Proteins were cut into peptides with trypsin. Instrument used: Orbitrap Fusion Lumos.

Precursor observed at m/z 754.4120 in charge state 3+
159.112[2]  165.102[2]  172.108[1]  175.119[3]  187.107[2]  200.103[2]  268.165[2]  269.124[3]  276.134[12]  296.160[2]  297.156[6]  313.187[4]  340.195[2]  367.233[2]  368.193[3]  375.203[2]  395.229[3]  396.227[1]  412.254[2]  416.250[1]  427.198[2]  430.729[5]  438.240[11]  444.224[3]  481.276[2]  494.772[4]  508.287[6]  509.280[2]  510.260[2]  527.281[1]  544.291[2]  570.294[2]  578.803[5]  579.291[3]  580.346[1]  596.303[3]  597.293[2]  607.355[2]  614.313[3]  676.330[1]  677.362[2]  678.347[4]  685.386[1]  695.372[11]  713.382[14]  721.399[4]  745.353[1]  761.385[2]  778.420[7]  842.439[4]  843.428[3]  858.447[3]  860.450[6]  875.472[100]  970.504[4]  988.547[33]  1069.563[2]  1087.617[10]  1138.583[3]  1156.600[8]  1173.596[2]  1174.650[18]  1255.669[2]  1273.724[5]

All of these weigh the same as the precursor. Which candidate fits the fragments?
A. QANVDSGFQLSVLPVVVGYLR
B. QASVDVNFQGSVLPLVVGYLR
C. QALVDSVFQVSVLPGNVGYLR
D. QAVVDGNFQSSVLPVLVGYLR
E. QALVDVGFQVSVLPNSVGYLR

C = QALVDSVFQVSVLPGNVGYLR. The number of matched b and y ions is 4 for A, 4 for B, 18 for C, 5 for D and 7 for E.

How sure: 99%
Labelled peaks: y8 = 875.472, y9 = 988.547, y11 = 1174.650, b7 = 713.382, FQ internal = 276.134, y8(2+) = 438.240, b7-H2O = 695.372, y10 = 1087.617, b11-H2O = 1156.600, y7 = 778.420, y4 = 508.287, b8 = 860.450, y12 = 1273.724, b3 = 313.187, b9-H2O = 970.504, b8-H2O = 842.439, y6 = 721.399, y1 = 175.119, y8-NH3 = 858.447, b6-H2O = 596.303, b4-NH3 = 395.229, b6 = 614.313, PGN internal = 269.124, PGNV internal = 368.193, b8-NH3 = 843.428, y5 = 607.355, b2 = 200.103, b4 = 412.254, VLPG internal = 367.233, b5-NH3 = 510.260, LPG internal = 268.165, b10-H2O = 1069.563, b3-NH3 = 296.160, SV-CO internal = 159.112, VFQ internal = 375.203, b12-H2O = 1255.669, SV internal = 187.107, a7 = 685.386, a2 = 172.108, b5 = 527.281